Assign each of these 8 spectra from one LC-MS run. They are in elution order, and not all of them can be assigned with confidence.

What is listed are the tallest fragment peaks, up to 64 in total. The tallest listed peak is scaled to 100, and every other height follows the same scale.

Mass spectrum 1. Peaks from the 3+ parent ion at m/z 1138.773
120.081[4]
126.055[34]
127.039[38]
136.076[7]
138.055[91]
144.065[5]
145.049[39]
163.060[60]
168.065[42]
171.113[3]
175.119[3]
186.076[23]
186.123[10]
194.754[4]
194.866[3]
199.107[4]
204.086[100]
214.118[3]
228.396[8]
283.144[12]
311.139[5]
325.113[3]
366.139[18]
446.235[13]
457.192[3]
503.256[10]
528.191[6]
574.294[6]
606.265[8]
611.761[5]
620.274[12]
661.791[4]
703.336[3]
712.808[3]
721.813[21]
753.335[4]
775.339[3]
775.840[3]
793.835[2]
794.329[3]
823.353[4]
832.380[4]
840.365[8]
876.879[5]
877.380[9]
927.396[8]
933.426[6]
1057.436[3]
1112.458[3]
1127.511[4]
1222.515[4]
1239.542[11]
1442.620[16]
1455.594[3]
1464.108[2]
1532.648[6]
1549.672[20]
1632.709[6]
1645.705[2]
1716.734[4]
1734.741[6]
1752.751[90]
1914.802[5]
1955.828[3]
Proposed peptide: YFPTN[Glycan:HexNAc2Hex9]SSFC[Carbamidomethyl]PSSR
Chance of being right: 90%
Lower-ranked matches: nothing close
Modified residues: an N-glycan of composition HexNAc2Hex9 on N5 and carbamidomethylation on C9; Intensity explained: 62%; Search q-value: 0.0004; Measured neutral mass: 3413.297 Da
Assignments:
120.081[4] "immonium F"
126.055[34] "n/a"
127.039[38] "n/a"
136.076[7] "immonium Y"
138.055[91] "HexNAc fragment oxonium"
144.065[5] "HexNAc fragment oxonium"
145.049[39] "n/a"
163.060[60] "n/a"
168.065[42] "HexNAc-2H2O oxonium"
171.113[3] "internal PT-CO"
175.119[3] "y1"
186.076[23] "HexNAc-H2O oxonium"
186.123[10] "n/a"
194.754[4] "n/a"
194.866[3] "n/a"
199.107[4] "internal PT"
204.086[100] "HexNAc oxonium"
214.118[3] "n/a"
228.396[8] "n/a"
283.144[12] "a2"
311.139[5] "b2"
325.113[3] "n/a"
366.139[18] "HexHexNAc oxonium"
446.235[13] "y4"
457.192[3] "n/a"
503.256[10] "n/a"
528.191[6] "Hex2HexNAc oxonium"
574.294[6] "n/a"
606.265[8] "y5"
611.761[5] "y11-NH3^2"
620.274[12] "y11^2"
661.791[4] "n/a"
703.336[3] "n/a"
712.808[3] "n/a"
721.813[21] "n/a"
753.335[4] "y6"
775.339[3] "Y0^2"
775.840[3] "Y0^2+i"
793.835[2] "n/a"
794.329[3] "n/a"
823.353[4] "n/a"
832.380[4] "n/a"
840.365[8] "y7"
876.879[5] "Y1^2"
877.380[9] "Y1^2+i"
927.396[8] "y8"
933.426[6] "n/a"
1057.436[3] "n/a"
1112.458[3] "n/a"
1127.511[4] "n/a"
1222.515[4] "y11-NH3"
1239.542[11] "y11"
1442.620[16] "n/a"
1455.594[3] "n/a"
1464.108[2] "n/a"
1532.648[6] "n/a"
1549.672[20] "Y0"
1632.709[6] "n/a"
1645.705[2] "n/a"
1716.734[4] "n/a"
1734.741[6] "n/a"
1752.751[90] "Y1"
1914.802[5] "n/a"
1955.828[3] "Y2"

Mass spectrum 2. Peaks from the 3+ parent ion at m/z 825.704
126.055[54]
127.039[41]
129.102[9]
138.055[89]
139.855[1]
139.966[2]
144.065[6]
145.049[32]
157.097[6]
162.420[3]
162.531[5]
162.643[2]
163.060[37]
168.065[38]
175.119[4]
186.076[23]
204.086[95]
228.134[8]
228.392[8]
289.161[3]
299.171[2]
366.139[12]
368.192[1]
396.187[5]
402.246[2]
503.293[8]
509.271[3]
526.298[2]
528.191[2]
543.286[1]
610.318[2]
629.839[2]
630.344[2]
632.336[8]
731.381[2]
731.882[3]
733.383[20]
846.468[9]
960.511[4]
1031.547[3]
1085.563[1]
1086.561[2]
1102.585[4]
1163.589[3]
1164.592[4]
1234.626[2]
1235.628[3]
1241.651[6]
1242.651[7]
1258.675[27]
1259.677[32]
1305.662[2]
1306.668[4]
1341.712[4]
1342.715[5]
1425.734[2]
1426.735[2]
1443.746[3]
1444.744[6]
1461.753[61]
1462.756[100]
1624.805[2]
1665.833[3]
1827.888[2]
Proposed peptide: GVAAN[Glycan:HexNAc2Hex5]LTETLNR
Chance of being right: 90%
Lower-ranked matches: nothing close
Modified residues: an N-glycan of composition HexNAc2Hex5 on N5; Intensity explained: 71%; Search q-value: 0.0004; Measured neutral mass: 2474.090 Da
Assignments:
126.055[54] "n/a"
127.039[41] "n/a"
129.102[9] "a2"
138.055[89] "HexNAc fragment oxonium"
139.855[1] "n/a"
139.966[2] "n/a"
144.065[6] "HexNAc fragment oxonium"
145.049[32] "n/a"
157.097[6] "b2"
162.420[3] "n/a"
162.531[5] "n/a"
162.643[2] "n/a"
163.060[37] "n/a"
168.065[38] "HexNAc-2H2O oxonium"
175.119[4] "y1"
186.076[23] "HexNAc-H2O oxonium"
204.086[95] "HexNAc oxonium"
228.134[8] "b3"
228.392[8] "n/a"
289.161[3] "y2"
299.171[2] "b4"
366.139[12] "HexHexNAc oxonium"
368.192[1] "n/a"
396.187[5] "b5-NH3"
402.246[2] "y3"
503.293[8] "y4"
509.271[3] "b6-NH3"
526.298[2] "b6"
528.191[2] "Hex2HexNAc oxonium"
543.286[1] "y10-NH3^2"
610.318[2] "b7-NH3"
629.839[2] "Y0^2"
630.344[2] "Y0^2+i"
632.336[8] "y5"
731.381[2] "Y1^2"
731.882[3] "Y1^2+i"
733.383[20] "y6"
846.468[9] "y7"
960.511[4] "y8"
1031.547[3] "y9"
1085.563[1] "y10-NH3"
1086.561[2] "y10-NH3+i"
1102.585[4] "y10"
1163.589[3] "n/a"
1164.592[4] "n/a"
1234.626[2] "n/a"
1235.628[3] "n/a"
1241.651[6] "n/a"
1242.651[7] "n/a"
1258.675[27] "Y0"
1259.677[32] "Y0+i"
1305.662[2] "n/a"
1306.668[4] "n/a"
1341.712[4] "n/a"
1342.715[5] "n/a"
1425.734[2] "n/a"
1426.735[2] "n/a"
1443.746[3] "n/a"
1444.744[6] "n/a"
1461.753[61] "Y1"
1462.756[100] "Y1+i"
1624.805[2] "n/a"
1665.833[3] "n/a"
1827.888[2] "n/a"

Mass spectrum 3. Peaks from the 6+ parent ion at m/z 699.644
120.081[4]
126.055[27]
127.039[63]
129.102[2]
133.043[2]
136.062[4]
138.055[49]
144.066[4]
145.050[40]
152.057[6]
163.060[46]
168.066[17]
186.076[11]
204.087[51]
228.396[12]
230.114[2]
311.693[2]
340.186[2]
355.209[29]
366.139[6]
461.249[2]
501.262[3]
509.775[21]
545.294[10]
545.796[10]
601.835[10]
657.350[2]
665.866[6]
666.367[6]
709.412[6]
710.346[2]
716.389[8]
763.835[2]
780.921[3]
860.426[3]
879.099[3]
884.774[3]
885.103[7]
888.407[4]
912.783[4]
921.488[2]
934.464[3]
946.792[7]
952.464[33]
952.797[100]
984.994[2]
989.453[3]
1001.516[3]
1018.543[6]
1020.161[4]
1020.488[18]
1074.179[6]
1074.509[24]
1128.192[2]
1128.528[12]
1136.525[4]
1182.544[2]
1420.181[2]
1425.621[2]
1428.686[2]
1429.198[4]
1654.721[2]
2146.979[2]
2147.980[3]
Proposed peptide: RGEEN[Glycan:HexNAc2Hex7]VTFC[Carbamidomethyl]QTQLAPPDSPPRPR
Chance of being right: 90%
Lower-ranked matches: nothing close
Modified residues: an N-glycan of composition HexNAc2Hex7 on N5 and carbamidomethylation on C9; Intensity explained: 58%; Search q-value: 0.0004; Measured neutral mass: 4191.820 Da
Assignments:
120.081[4] "immonium F"
126.055[27] "n/a"
127.039[63] "n/a"
129.102[2] "n/a"
133.043[2] "immonium C(cam)"
136.062[4] "n/a"
138.055[49] "HexNAc fragment oxonium"
144.066[4] "HexNAc fragment oxonium"
145.050[40] "n/a"
152.057[6] "n/a"
163.060[46] "n/a"
168.066[17] "HexNAc-2H2O oxonium"
186.076[11] "HexNAc-H2O oxonium"
204.087[51] "HexNAc oxonium"
228.396[12] "n/a"
230.114[2] "internal QT"
311.693[2] "y5^2"
340.186[2] "y9^3"
355.209[29] "y6^2"
366.139[6] "HexHexNAc oxonium"
461.249[2] "y8^2"
501.262[3] "y9-NH3^2"
509.775[21] "y9^2"
545.294[10] "y10^2"
545.796[10] "y10^2+i"
601.835[10] "y11^2"
657.350[2] "y12-NH3^2"
665.866[6] "y12^2"
666.367[6] "y12^2+i"
709.412[6] "y6"
710.346[2] "n/a"
716.389[8] "y13^2"
763.835[2] "n/a"
780.921[3] "n/a"
860.426[3] "y15^2"
879.099[3] "n/a"
884.774[3] "Y0^3"
885.103[7] "Y0^3+i"
888.407[4] "n/a"
912.783[4] "n/a"
921.488[2] "y8"
934.464[3] "n/a"
946.792[7] "n/a"
952.464[33] "Y1^3"
952.797[100] "Y1^3+i"
984.994[2] "n/a"
989.453[3] "n/a"
1001.516[3] "y9-NH3"
1018.543[6] "y9"
1020.161[4] "Y2^3"
1020.488[18] "n/a"
1074.179[6] "Y3^3"
1074.509[24] "n/a"
1128.192[2] "Y4^3"
1128.528[12] "n/a"
1136.525[4] "n/a"
1182.544[2] "n/a"
1420.181[2] "n/a"
1425.621[2] "n/a"
1428.686[2] "n/a"
1429.198[4] "n/a"
1654.721[2] "n/a"
2146.979[2] "n/a"
2147.980[3] "n/a"

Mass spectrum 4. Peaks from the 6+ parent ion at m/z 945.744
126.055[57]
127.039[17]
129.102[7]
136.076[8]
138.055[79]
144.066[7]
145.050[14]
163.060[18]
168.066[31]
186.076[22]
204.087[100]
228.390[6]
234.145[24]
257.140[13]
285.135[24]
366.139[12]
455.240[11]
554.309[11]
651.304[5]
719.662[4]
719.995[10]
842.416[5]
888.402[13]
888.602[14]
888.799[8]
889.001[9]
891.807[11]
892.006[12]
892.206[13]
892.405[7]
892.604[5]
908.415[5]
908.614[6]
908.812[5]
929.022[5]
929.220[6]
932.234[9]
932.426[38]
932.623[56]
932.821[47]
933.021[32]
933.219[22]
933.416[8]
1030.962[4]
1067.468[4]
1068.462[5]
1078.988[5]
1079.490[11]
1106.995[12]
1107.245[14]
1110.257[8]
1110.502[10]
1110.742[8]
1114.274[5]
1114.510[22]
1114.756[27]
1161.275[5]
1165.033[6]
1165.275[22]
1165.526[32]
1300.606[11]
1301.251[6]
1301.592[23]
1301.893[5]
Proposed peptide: not identified
Measured neutral mass: 5668.420 Da

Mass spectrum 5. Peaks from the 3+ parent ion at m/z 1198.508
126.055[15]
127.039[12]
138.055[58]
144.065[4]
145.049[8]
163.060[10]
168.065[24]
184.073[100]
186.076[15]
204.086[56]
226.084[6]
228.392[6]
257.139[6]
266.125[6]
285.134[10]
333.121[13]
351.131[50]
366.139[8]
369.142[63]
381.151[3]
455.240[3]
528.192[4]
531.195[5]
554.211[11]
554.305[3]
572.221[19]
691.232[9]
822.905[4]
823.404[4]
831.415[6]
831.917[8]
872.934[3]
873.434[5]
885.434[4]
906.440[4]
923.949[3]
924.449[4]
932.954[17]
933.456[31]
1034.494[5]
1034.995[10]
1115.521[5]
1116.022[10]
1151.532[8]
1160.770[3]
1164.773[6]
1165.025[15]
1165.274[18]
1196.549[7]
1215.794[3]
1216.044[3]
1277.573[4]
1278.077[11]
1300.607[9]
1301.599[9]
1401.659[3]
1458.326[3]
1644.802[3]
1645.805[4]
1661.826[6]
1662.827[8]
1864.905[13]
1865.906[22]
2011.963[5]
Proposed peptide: HQDLENSIVDHLN[Glycan:HexNAc4Hex6Fuc1]K selected as M+1
Chance of being right: 90%
Lower-ranked matches: nothing close
Modified residues: an N-glycan of composition HexNAc4Hex6Fuc1 on N13; Intensity explained: 43%; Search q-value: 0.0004; Measured neutral mass: 3592.502 Da (M+1 peak)
Assignments:
126.055[15] "n/a"
127.039[12] "n/a"
138.055[58] "HexNAc fragment oxonium"
144.065[4] "HexNAc fragment oxonium"
145.049[8] "n/a"
163.060[10] "n/a"
168.065[24] "HexNAc-2H2O oxonium"
184.073[100] "n/a"
186.076[15] "HexNAc-H2O oxonium"
204.086[56] "HexNAc oxonium"
226.084[6] "n/a"
228.392[6] "n/a"
257.139[6] "n/a"
266.125[6] "b2"
285.134[10] "n/a"
333.121[13] "n/a"
351.131[50] "n/a"
366.139[8] "HexHexNAc oxonium"
369.142[63] "n/a"
381.151[3] "b3"
455.240[3] "n/a"
528.192[4] "Hex2HexNAc oxonium"
531.195[5] "n/a"
554.211[11] "n/a"
554.305[3] "n/a"
572.221[19] "n/a"
691.232[9] "n/a"
822.905[4] "n/a"
823.404[4] "n/a"
831.415[6] "Y0^2"
831.917[8] "Y0^2+i"
872.934[3] "n/a"
873.434[5] "n/a"
885.434[4] "n/a"
906.440[4] "n/a"
923.949[3] "n/a"
924.449[4] "n/a"
932.954[17] "Y1^2"
933.456[31] "Y1^2+i"
1034.494[5] "Y2^2"
1034.995[10] "Y2^2+i"
1115.521[5] "Y3^2"
1116.022[10] "Y3^2+i"
1151.532[8] "b10"
1160.770[3] "n/a"
1164.773[6] "n/a"
1165.025[15] "n/a"
1165.274[18] "n/a"
1196.549[7] "Y4^2"
1215.794[3] "n/a"
1216.044[3] "n/a"
1277.573[4] "Y5^2"
1278.077[11] "Y5^2+i"
1300.607[9] "n/a"
1301.599[9] "n/a"
1401.659[3] "b12"
1458.326[3] "n/a"
1644.802[3] "n/a"
1645.805[4] "n/a"
1661.826[6] "Y0"
1662.827[8] "Y0+i"
1864.905[13] "Y1"
1865.906[22] "Y1+i"
2011.963[5] "n/a"

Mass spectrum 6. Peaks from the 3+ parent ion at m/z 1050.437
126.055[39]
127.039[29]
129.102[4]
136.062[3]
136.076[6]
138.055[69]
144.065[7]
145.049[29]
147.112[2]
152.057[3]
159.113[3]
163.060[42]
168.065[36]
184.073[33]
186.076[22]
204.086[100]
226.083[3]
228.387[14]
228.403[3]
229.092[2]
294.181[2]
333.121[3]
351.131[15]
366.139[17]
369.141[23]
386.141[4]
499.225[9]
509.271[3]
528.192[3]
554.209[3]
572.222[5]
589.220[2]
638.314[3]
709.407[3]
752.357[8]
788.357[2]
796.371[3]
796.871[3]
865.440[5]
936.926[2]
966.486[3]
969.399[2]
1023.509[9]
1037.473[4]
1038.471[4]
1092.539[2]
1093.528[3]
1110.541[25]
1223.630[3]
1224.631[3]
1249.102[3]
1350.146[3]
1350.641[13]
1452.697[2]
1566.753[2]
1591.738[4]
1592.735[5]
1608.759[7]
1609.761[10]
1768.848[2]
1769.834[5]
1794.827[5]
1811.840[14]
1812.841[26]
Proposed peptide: unknown
Measured neutral mass: 3148.289 Da

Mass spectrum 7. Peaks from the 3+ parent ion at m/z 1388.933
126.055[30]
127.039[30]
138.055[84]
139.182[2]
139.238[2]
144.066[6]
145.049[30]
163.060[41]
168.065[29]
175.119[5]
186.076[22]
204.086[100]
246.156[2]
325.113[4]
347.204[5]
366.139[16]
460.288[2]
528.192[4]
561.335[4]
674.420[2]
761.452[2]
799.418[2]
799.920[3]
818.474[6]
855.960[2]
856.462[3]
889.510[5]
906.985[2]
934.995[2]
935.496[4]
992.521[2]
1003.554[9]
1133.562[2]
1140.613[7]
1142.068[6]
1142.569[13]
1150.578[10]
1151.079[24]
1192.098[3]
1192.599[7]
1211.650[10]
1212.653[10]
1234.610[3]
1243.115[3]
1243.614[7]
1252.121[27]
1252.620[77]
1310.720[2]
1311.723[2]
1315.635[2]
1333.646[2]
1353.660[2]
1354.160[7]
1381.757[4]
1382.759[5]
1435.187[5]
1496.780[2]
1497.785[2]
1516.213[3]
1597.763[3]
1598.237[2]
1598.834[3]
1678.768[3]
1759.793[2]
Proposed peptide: STEN[Glycan:HexNAc2Hex9]GTLTDAVAHNAGSLTITAR
Chance of being right: 90%
Lower-ranked matches: nothing close
Modified residues: an N-glycan of composition HexNAc2Hex9 on N4; Intensity explained: 71%; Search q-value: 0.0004; Measured neutral mass: 4163.777 Da
Assignments:
126.055[30] "n/a"
127.039[30] "n/a"
138.055[84] "HexNAc fragment oxonium"
139.182[2] "n/a"
139.238[2] "n/a"
144.066[6] "HexNAc fragment oxonium"
145.049[30] "n/a"
163.060[41] "n/a"
168.065[29] "HexNAc-2H2O oxonium"
175.119[5] "y1"
186.076[22] "HexNAc-H2O oxonium"
204.086[100] "HexNAc oxonium"
246.156[2] "y2"
325.113[4] "n/a"
347.204[5] "y3"
366.139[16] "HexHexNAc oxonium"
460.288[2] "y4"
528.192[4] "Hex2HexNAc oxonium"
561.335[4] "y5"
674.420[2] "y6"
761.452[2] "y7"
799.418[2] "y16^2"
799.920[3] "y16^2+i"
818.474[6] "y8"
855.960[2] "y17^2"
856.462[3] "y17^2+i"
889.510[5] "y9"
906.985[2] "n/a"
934.995[2] "y19^2"
935.496[4] "y19^2+i"
992.521[2] "n/a"
1003.554[9] "y10"
1133.562[2] "n/a"
1140.613[7] "y11"
1142.068[6] "n/a"
1142.569[13] "n/a"
1150.578[10] "Y0^2"
1151.079[24] "Y0^2+i"
1192.098[3] "n/a"
1192.599[7] "n/a"
1211.650[10] "y12"
1212.653[10] "y12+i"
1234.610[3] "n/a"
1243.115[3] "n/a"
1243.614[7] "n/a"
1252.121[27] "Y1^2"
1252.620[77] "Y1^2+i"
1310.720[2] "y13"
1311.723[2] "y13+i"
1315.635[2] "n/a"
1333.646[2] "n/a"
1353.660[2] "Y2^2"
1354.160[7] "Y2^2+i"
1381.757[4] "y14"
1382.759[5] "y14+i"
1435.187[5] "n/a"
1496.780[2] "y15"
1497.785[2] "y15+i"
1516.213[3] "n/a"
1597.763[3] "n/a"
1598.237[2] "n/a"
1598.834[3] "n/a"
1678.768[3] "n/a"
1759.793[2] "n/a"

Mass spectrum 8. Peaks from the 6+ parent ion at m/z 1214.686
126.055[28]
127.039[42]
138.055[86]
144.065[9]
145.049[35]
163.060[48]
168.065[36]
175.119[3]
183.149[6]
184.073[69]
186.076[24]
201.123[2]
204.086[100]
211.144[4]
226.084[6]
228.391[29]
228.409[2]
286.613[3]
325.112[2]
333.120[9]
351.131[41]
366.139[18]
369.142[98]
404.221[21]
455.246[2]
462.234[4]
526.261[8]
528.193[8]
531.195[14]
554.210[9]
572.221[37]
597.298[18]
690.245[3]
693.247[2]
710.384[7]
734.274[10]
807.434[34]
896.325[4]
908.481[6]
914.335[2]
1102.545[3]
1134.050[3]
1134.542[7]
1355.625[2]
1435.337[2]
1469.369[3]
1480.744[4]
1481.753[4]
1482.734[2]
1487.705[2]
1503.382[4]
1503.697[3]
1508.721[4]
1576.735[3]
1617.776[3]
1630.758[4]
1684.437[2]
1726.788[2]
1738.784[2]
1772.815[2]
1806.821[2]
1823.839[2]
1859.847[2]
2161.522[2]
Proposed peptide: unassigned
Measured neutral mass: 7282.072 Da

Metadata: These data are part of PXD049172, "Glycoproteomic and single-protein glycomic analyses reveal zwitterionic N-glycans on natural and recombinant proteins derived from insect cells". The study's record names Spodoptera frugiperda and Trichoplusia ni. Sample conditions: strain: Sf9; material: whole cell lysate; medium: IPL-41 medium without additives; time: 4 days; extract: tryptic glycopeptides, IP-HILIC enriched; fraction: IP-HILIC fraction 37. The digestion used trypsin. The data come from Orbitrap Exploris 480.